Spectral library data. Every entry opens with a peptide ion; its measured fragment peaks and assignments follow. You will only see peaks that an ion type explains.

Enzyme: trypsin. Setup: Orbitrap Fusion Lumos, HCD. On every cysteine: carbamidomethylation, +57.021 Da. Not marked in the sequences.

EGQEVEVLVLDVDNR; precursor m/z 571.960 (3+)
    884.4318   27.0 <b8>
    830.4323   52.1 <y7>
    771.3473   38.2 <b7>
    731.3630   48.7 <y6>
    672.2830   20.9 <b6>
    654.2697   20.3 <b6-H2O>
    618.2809   100.0 <y5>
    503.2533   32.2 <y4>
    297.1173   20.1 <b3-H2O>
    289.1598   41.9 <y2>
    175.1182   21.4 <y1>
How sure: high, 99%